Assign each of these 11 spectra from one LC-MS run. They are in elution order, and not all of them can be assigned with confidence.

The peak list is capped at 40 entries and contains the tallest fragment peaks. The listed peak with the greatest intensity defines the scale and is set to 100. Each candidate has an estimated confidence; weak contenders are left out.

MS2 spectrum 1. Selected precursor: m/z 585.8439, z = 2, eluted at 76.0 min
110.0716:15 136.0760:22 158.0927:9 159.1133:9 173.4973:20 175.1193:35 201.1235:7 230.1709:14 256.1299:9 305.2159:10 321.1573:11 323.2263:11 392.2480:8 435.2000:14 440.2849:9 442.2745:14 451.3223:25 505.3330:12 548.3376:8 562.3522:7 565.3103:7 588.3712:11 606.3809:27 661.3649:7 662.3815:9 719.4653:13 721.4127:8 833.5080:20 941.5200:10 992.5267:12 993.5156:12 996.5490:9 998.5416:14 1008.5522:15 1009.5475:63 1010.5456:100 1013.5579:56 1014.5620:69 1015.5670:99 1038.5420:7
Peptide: (tmtpro)-SLQSLYR
Confidence: 90%
Close rivals: none
PTMs: a TMTpro tag on the N-terminus; Molecular formula: C46[13C]7H88N12[15N]2O15; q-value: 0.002; Protein: Transcription factor RFX3 (Rfx3, P48381)
Fragment ions: 175.1193 (y1), 392.2480 (b1), 505.3330 (b2), 833.5080 (b5), 158.0927 (y1-NH3), 321.1573 (y2-NH3), 136.0760 (immonium Y), 305.2159 (intact tag)

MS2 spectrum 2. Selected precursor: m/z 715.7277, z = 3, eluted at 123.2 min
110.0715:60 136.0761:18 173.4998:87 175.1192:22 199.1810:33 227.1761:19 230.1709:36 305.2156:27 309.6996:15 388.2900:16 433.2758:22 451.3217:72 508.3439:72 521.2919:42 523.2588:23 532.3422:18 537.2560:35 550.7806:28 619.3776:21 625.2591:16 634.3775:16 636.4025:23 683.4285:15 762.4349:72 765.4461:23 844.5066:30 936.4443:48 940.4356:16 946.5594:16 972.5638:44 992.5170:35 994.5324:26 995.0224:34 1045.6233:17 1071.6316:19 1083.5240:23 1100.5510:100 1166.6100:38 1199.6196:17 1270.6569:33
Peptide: (tmtpro)-ARTELLNVC(cam)M(ox)DAK(tmtpro)
Confidence: 55%
Close rivals: (tmtpro)-TSTPVRSPGGSTMMK(tmtpro) [5%]
Different peptides fit this precursor.
Fragment ions (first sequence): 451.3217 (y1), 1270.6569 (y8), 532.3422 (b2), 762.4349 (b4), 619.3776 (y3-H2O), 305.2156 (intact tag)

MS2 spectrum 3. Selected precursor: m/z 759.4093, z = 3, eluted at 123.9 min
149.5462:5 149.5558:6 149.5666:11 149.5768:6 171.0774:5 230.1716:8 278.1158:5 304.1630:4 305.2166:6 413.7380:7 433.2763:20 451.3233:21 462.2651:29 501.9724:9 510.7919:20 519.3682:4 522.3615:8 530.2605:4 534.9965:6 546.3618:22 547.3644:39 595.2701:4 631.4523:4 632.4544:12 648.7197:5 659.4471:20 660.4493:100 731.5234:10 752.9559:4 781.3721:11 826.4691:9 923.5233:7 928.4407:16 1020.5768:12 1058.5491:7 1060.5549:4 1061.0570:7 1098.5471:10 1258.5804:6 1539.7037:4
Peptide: (tmtpro)-K(tmtpro)FLEESVSMSPEER
Confidence: 60%
Close rivals: none
Fragment ions: 304.1630 (y2), 530.2605 (y4), 1539.7037 (y13), 305.2166 (intact tag)

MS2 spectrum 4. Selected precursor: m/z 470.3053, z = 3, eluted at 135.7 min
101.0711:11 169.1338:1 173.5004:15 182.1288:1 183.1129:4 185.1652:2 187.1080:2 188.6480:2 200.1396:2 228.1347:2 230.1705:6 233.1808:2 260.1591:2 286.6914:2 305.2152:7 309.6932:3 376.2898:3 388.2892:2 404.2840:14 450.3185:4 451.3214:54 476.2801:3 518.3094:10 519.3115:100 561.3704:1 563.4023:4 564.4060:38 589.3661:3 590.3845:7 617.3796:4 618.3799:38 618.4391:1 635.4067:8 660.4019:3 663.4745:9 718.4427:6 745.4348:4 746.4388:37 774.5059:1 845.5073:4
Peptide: (tmtpro)-VDVQVLK(tmtpro)
Confidence: 99%
Close rivals: none
PTMs: a TMTpro tag on the N-terminus and a TMTpro tag on K7; Molecular formula: C52[13C]14H115N11[15N]4O17; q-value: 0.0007; Protein: Eukaryotic translation initiation factor 4 gamma 1 (Eif4g1, Q6NZJ6)
Fragment ions: 451.3214 (y1), 564.4060 (y2), 663.4745 (y3), 404.2840 (b1), 519.3115 (b2), 618.3799 (b3), 746.4388 (b4), 845.5073 (b5), 774.5059 (y4-NH3), 376.2898 (a1), 590.3845 (a3), 718.4427 (a4), 200.1396 (internal VQ-CO), 228.1347 (internal VQ), 101.0711 (immonium Q), 305.2152 (intact tag)

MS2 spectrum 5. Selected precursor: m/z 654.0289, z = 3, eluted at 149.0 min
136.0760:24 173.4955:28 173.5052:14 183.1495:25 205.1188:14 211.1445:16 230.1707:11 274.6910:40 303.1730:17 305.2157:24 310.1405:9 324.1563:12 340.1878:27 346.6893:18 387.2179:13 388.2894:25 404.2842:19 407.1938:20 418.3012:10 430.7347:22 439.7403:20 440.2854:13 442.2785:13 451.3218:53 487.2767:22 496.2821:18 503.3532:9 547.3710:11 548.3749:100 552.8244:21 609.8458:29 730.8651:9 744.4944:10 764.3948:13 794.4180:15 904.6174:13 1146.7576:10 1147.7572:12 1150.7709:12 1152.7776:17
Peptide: (tmtpro)-YHSVSLLNPPETLSV
Confidence: 99%
Close rivals: none
PTMs: a TMTpro tag on the N-terminus; Molecular formula: C83[13C]7H143N19[15N]2O27; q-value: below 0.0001; Protein: Cyclin-A2 (Ccna2, P51943)
Fragment ions: 205.1188 (y2), 303.1730 (b2²⁺), 346.6893 (b3²⁺), 439.7403 (b5²⁺), 496.2821 (b6²⁺), 552.8244 (b7²⁺), 609.8458 (b8²⁺), 387.2179 (b4-H2O²⁺), 430.7347 (b5-H2O²⁺), 487.2767 (b6-H2O²⁺), 440.2854 (a1), 324.1563 (internal PPE), 136.0760 (immonium Y), 305.2157 (intact tag)

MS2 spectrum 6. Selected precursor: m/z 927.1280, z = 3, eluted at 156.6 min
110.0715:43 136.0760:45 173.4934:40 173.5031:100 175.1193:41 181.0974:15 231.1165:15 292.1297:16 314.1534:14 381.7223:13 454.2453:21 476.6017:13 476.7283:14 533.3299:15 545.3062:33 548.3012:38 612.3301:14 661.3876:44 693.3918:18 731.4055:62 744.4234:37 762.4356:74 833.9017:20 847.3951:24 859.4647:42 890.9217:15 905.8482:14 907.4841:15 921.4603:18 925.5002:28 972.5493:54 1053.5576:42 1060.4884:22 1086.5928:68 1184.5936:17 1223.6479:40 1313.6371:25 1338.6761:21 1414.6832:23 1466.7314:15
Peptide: (tmtpro)-NELTYQMEQDHNLQSVLQER
Confidence: 99%
Close rivals: none
PTMs: a TMTpro tag on the N-terminus; Molecular formula: C111[13C]7H188N32[15N]2O41S; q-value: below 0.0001; Protein: ATP-dependent RNA helicase A (Dhx9, O70133)
Fragment ions: 175.1193 (y1), 545.3062 (y4), 731.4055 (y6), 859.4647 (y7), 972.5493 (y8), 1086.5928 (y9), 1223.6479 (y10), 612.3301 (y10²⁺), 1338.6761 (y11), 1466.7314 (y12), 548.3012 (b2), 661.3876 (b3), 762.4356 (b4), 925.5002 (b5), 1053.5576 (b6), 1184.5936 (b7), 1313.6371 (b8), 847.3951 (b11²⁺), 744.4234 (b4-H2O), 907.4841 (b5-H2O), 921.4603 (precursor-NH3³⁺), 292.1297 (internal YQ), 110.0715 (immonium H), 136.0760 (immonium Y)

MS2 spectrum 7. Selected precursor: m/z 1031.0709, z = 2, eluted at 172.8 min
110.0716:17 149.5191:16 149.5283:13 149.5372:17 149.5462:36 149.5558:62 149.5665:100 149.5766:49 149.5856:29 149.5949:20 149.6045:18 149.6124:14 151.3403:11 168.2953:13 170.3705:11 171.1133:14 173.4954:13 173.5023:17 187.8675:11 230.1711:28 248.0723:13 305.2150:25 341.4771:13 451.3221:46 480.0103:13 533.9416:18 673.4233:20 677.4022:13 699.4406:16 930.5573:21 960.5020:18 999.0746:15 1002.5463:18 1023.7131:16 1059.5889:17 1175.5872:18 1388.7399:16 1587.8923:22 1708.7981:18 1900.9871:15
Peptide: (tmtpro)-GPTLGSIETSDFTK(tmtpro)
Confidence: 90%
Close rivals: none
PTMs: a TMTpro tag on the N-terminus and a TMTpro tag on K14; Molecular formula: C79[13C]14H151N17[15N]4O30; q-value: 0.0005; Protein: Ubiquitin-conjugating enzyme E2 J2 (Ube2j2, Q6P073)
Fragment ions: 451.3221 (y1), 699.4406 (y3), 1002.5463 (y6), 1388.7399 (y10), 673.4233 (b4), 930.5573 (b7), 305.2150 (intact tag)

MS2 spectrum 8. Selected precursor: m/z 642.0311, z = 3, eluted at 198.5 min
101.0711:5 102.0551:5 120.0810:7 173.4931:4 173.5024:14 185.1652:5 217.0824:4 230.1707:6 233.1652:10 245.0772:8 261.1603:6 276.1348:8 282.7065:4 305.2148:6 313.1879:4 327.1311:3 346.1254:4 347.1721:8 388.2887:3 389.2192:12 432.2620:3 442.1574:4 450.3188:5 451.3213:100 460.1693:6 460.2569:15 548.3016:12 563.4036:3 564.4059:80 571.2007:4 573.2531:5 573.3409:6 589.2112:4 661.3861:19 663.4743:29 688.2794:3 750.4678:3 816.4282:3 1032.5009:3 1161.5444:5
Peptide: (tmtpro)-QDIPSSLEDALK(tmtpro)
Confidence: 90%
Close rivals: none
PTMs: a TMTpro tag on the N-terminus and a TMTpro tag on K12; Molecular formula: C72[13C]14H144N16[15N]4O28; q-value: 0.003; Protein: Kinetochore-associated protein 1 (Kntc1, Q8C3Y4)
Fragment ions: 451.3213 (y1), 564.4059 (y2), 282.7065 (y2²⁺), 750.4678 (y4), 548.3016 (b2), 661.3861 (b3), 217.0824 (internal ED-CO), 245.0772 (internal ED), 101.0711 (immonium Q), 102.0551 (immonium E), 305.2148 (intact tag)

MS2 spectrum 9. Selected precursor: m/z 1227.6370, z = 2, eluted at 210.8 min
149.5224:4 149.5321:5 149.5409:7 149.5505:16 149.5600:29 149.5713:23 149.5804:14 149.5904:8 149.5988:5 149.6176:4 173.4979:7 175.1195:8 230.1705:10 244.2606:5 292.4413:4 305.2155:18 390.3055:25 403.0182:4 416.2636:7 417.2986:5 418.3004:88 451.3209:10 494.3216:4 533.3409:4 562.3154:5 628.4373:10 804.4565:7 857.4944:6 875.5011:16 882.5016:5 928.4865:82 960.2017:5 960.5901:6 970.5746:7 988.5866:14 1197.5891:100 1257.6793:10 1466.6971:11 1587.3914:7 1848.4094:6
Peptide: (tmtpro)-LPLC(cam)SLPGDPGDGPQTELQR
Confidence: 90%
Close rivals: none
PTMs: a TMTpro tag on the N-terminus and carbamidomethylation on C4; Molecular formula: C99[13C]7H173N27[15N]2O35S; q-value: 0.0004; Protein: Ataxin-7-like protein 3B (Atxn7l3b, Q3UD01)
Fragment ions: 175.1195 (y1), 416.2636 (y3), 928.4865 (y8), 1197.5891 (y11), 1466.6971 (y14), 418.3004 (b1), 628.4373 (b3), 875.5011 (b5), 988.5866 (b6), 1257.6793 (b9), 857.4944 (b5-H2O), 970.5746 (b6-H2O), 390.3055 (a1), 960.5901 (a6), 305.2155 (intact tag)

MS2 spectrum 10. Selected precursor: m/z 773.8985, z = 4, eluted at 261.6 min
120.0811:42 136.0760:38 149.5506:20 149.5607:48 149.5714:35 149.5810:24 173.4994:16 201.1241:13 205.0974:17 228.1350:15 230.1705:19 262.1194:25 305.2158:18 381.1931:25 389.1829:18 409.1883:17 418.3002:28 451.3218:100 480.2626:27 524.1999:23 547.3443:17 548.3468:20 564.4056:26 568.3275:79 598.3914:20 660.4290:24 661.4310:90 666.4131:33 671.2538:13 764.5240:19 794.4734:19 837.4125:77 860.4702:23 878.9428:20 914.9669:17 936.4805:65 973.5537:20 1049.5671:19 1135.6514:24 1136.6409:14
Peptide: (tmtpro)-LGC(cam)SDVINYSGNLMEPPFQSQK(tmtpro)
Confidence: 90%
Close rivals: none
PTMs: a TMTpro tag on the N-terminus, carbamidomethylation on C3 and a TMTpro tag on K22; Molecular formula: C123[13C]14H216N30[15N]4O42S2; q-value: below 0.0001; Protein: Thioredoxin domain-containing protein 9 (Txndc9, Q9CQ79)
Fragment ions: 451.3218 (y1), 666.4131 (y3), 794.4734 (y4), 1135.6514 (y7), 568.3275 (y7²⁺), 418.3002 (b1), 837.4125 (b5), 936.4805 (b6), 1049.5671 (b7), 228.1350 (internal IN), 120.0811 (immonium F), 136.0760 (immonium Y), 305.2158 (intact tag)

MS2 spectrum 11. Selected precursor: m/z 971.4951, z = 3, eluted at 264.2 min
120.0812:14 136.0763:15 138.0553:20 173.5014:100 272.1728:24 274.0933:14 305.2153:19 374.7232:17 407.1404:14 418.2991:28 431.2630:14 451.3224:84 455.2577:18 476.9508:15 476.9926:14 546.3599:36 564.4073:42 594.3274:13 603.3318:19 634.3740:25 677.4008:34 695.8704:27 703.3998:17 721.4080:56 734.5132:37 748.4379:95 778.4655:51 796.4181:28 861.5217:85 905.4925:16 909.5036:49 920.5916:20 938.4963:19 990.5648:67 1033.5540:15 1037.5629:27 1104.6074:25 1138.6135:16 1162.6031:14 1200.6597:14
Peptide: (tmtpro)-YEQAIQC(cam)YTEAISLC(cam)PTEK(tmtpro)
Confidence: 90%
Close rivals: none
PTMs: a TMTpro tag on the N-terminus, carbamidomethylation on C7, carbamidomethylation on C15 and a TMTpro tag on K19; Molecular formula: C115[13C]14H204N26[15N]4O41S2; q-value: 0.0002
Fragment ions: 451.3224 (y1), 778.4655 (y4), 938.4963 (y5), 1138.6135 (y7), 796.4181 (b4), 909.5036 (b5), 1037.5629 (b6), 136.0763 (immonium Y), 305.2153 (intact tag)
Further peaks fit a co-eluting peptide: (tmtpro)-LQMAIENTQGFDGVD (2+), giving 546.3599 (b2), 677.4008 (b3), 748.4379 (b4), 861.5217 (b5), 990.5648 (b6), 1104.6074 (b7)

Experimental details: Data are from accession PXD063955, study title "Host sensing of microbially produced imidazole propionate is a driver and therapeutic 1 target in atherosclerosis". Organism of origin: Mus musculus. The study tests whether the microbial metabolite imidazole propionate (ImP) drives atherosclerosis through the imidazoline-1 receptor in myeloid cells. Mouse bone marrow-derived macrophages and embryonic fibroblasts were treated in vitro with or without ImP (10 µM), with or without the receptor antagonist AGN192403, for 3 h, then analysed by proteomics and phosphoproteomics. Enzymatic digestion was performed using trypsin. Recorded with HCD fragmentation (instrument: Orbitrap Fusion).